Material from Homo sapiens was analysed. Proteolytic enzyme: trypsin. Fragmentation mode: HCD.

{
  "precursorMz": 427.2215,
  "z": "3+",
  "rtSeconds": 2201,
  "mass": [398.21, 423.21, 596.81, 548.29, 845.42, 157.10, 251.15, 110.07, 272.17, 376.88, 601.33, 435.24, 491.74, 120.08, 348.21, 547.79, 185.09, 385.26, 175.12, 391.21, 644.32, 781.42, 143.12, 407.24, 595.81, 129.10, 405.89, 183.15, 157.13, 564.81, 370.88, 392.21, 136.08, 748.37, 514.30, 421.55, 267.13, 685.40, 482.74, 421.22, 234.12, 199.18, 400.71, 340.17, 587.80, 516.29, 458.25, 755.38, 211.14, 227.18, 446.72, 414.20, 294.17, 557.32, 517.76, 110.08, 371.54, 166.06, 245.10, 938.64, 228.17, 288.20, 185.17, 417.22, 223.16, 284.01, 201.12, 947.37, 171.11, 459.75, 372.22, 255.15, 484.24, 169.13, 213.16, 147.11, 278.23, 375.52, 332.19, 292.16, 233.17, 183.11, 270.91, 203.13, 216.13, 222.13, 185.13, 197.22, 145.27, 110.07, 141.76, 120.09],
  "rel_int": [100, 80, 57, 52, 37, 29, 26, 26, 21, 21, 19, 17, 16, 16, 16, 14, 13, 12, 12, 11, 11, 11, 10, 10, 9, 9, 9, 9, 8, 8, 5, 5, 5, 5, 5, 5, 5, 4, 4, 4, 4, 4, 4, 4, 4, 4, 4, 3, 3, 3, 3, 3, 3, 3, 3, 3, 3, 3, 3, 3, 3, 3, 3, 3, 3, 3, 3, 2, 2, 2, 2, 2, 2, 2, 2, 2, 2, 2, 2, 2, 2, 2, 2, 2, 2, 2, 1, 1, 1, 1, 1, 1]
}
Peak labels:
  175.12 y1 +R
  272.17 y2 +P
  385.26 y3 +I
  514.30 y4 +E
  601.33 y5 +S
  748.37 y6 +M(+15.99)
  845.42 y7 +P
  423.21 y7^2
  491.74 y8^2 +H
  548.29 y9^2 +L
  596.81 y10^2 +P
  398.21 y10^3
  185.09 b2 +SP
  435.24 b4 +LH
  340.17 b6^2 +PM(+15.99)
  255.15 y2-NH3
  292.16 y5-H2O^2
  781.42 y7-CH4SO
  391.21 y7-CH4SO^2
  414.20 y7-H2O^2
  459.75 y8-CH4SO^2
  482.74 y8-H2O^2
  516.29 y9-CH4SO^2
  587.80 y10-H2O^2
  417.22 b4-H2O
  157.10 a2
  407.24 a4
  405.89 parent-CH4SO^3
  421.22 parent-H2O^3
  183.15 int(PL-CO)
  211.14 int(PL)
  223.16 int(LH-CO)
  245.10 int(PM(+15.99))
  251.15 int(LH)
  348.21 int(PLH)
  110.07 imm. H
  421.55 parent-H2O^3 isotope
What it could be: {"SPLHPM(+15.99)SEIPR": 0.99}
Modified residues: oxidation on M6; Molecular formula: C55H90N16O17S; Error: +2.8 ppm; Share of listed intensity explained: 74%; Bond coverage: 10 of 10; Protein match: E3 ubiquitin-protein ligase RLIM (RLIM, Q9NVW2); Position in protein: 230-240; Organism: Homo sapiens; Neutral mass: 1278.643 Da